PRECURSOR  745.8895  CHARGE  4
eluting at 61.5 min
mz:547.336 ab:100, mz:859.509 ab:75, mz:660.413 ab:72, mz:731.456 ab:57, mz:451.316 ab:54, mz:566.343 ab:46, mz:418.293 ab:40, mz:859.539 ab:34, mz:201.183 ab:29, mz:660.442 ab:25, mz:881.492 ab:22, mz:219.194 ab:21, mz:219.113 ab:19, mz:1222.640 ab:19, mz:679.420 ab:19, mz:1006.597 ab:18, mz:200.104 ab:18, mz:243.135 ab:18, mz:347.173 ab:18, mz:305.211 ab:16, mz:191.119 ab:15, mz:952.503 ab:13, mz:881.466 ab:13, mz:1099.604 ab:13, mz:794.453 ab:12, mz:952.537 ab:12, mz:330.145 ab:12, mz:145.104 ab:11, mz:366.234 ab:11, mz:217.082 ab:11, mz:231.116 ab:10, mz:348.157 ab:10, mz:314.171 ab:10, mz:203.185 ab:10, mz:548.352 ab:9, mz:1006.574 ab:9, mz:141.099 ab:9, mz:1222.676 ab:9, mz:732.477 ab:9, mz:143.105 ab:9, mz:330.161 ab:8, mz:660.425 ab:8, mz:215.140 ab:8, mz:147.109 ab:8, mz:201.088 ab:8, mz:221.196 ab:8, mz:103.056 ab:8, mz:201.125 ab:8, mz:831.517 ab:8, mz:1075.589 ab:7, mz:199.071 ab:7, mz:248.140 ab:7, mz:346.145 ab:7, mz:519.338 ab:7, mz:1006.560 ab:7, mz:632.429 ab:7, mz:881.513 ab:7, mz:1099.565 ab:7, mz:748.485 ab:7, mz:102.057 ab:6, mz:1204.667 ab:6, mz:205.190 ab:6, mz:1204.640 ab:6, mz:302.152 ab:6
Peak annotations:
451.32  y1
566.34  y2
679.42  y3
794.45  y4
881.49  y5
952.54  y6
1099.60  y7
418.29  b1
547.34  b2
660.43  b3
731.46  b4
859.51  b5
1006.60  b6
1222.68  b8
1075.59  b7-H2O
1204.64  b8-H2O
519.34  a2
632.43  a3
831.52  a5
191.12  int. AF-CO
199.07  int. SE-H2O
200.10  int. AQ
201.09  int. EA
215.14  int. EL-CO
217.08  int. SE
219.11  int. AF
243.14  int. EL
314.17  int. ELA
330.15  int. EAF-H2O
347.17  int. AQF
348.16  int. EAF
305.21  cleaved tag
Suggested sequence: [iTRAQ8plex]-LELAQFSELEAFAQFASDLDK[iTRAQ8plex]
Estimated confidence: high
PTMs: an iTRAQ 8-plex tag on the N-terminus and an iTRAQ 8-plex tag on K21
Elemental formula: C122[13C]14H210N30[15N]2O42
Cleavages seen: 14 of 20
Precursor neutral mass: 2979.529 Da
Order not shown by the fragments: S7-E8, L9-Q14

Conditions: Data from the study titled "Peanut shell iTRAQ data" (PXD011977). The sample derives from Arachis hypogaea. Sample conditions: run type: fraction series; material: shell; extract: high-pH reversed-phase peptide fraction; itraq channels: mixed treatment conditions. Protease: trypsin. The mass spectrometer used for acquisition was TripleTOF 5600.